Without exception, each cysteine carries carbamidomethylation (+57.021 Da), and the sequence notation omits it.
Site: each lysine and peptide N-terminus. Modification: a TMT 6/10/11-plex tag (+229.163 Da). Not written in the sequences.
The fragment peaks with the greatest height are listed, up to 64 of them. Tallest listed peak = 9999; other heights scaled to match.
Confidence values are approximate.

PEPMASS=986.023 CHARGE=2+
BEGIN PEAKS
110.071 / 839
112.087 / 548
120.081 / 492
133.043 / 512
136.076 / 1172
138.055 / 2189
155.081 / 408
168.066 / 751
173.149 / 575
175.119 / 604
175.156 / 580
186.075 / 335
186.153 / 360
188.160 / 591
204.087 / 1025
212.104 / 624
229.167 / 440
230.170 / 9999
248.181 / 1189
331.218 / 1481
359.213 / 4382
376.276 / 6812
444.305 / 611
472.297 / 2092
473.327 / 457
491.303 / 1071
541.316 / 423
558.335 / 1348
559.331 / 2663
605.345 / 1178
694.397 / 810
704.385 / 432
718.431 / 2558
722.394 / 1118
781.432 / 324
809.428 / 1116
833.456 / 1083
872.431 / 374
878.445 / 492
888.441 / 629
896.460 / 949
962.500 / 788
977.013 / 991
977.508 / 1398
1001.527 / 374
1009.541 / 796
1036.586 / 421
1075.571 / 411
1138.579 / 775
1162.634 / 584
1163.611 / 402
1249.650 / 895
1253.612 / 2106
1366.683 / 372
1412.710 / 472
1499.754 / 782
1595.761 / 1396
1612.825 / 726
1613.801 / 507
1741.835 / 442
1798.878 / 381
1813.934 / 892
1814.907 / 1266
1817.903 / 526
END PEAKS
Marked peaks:
136.08 → Imm-Y
230.17 → whole tag
331.22 → a1
359.21 → b1
376.28 → y1
444.31 → a2
472.30 → b2
491.30 → y2
541.32 → b3-H2O
559.33 → b3
605.35 → y3
694.40 → a4
704.39 → b4-H2O
718.43 → y4
722.39 → b4
781.43 → a5
809.43 → b5
833.46 → y5
878.45 → b6-H2O
896.46 → b6
962.50 → y6
977.01 → p-H2O++
977.51 → p-NH3++
1009.54 → b7
1138.58 → b8
1249.65 → y9
1253.61 → b9
1366.68 → b10
1412.71 → y10
1499.75 → y11
1595.76 → b12
1612.83 → y12
Assignment: ELSYSSLEDLNDK
Confidence: almost certain, 99%
Modifications: only the fixed ones | Chemical formula: C80[13C]8H141N17[15N]2O31 | Theoretical neutral mass: 1970.0250 Da | Backbone bonds with an ion: 12 of 12 | Measured neutral mass: 1970.031 Da | Residues whose order the peaks leave open: none

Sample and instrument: Sampled organism(s): Canis lupus. Sample conditions: material: serum. Protease: trypsin. Source instrument: Q Exactive.